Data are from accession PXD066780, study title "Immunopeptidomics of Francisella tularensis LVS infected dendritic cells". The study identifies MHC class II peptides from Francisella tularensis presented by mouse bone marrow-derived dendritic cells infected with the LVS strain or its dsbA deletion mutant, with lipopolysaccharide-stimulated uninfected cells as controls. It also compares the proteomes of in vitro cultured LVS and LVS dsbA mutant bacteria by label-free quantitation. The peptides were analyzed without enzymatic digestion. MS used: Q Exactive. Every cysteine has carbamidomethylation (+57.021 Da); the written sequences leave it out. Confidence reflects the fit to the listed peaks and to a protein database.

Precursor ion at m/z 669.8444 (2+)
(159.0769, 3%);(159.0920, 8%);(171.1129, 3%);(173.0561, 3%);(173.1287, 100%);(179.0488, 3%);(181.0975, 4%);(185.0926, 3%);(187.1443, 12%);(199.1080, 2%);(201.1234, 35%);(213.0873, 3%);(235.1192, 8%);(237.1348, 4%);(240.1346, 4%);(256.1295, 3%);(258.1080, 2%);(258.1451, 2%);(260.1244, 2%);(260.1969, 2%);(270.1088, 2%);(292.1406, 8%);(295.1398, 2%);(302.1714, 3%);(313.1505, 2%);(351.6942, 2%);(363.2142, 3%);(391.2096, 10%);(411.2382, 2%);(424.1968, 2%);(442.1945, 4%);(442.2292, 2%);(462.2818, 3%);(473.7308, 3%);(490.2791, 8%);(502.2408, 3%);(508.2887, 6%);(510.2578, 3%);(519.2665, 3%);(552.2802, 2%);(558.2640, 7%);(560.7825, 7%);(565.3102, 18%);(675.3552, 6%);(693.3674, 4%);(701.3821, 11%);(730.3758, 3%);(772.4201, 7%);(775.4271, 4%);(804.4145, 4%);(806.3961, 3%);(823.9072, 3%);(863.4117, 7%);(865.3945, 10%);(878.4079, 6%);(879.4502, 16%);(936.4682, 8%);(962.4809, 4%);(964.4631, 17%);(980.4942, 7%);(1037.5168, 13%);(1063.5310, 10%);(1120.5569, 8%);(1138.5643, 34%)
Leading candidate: TVTGTWQGPHVVG (prob. 99%)
Modifications: none | Elemental formula: C60H91N17O18 | Calculated monoisotopic mass: 1337.6728 Da | Bond coverage: 8 of 12 | Source protein: Insulin-like growth factor-binding protein 3 receptor (Tmem219, Q9D123) | Protein's organism: Mus musculus | Measured neutral mass: 1337.674 Da
Peak annotations: a2 at 173.13 | b2 at 201.12 | y11 at 1138.56 | y6 at 565.31 | y8 at 879.45 | y10 at 1037.52 | internal GPHV at 391.21 | internal PH at 235.12 | internal GPH at 292.14 | Imm-W at 159.09 | y11-H2O at 1120.56 | y9 at 980.49 | y11-H2O^2 at 560.78 | y5 at 508.29 | y7 at 693.37 | internal VTG-H2O at 240.13 | y9-H2O at 962.48 | internal HV at 237.13 | b3 at 302.17 | y10^2 at 519.27 | internal TG at 159.08 | y10-H2O^2 at 510.26 | y4 at 411.24 | internal VTG at 258.15 | b5-H2O at 442.23 | internal TGT at 260.12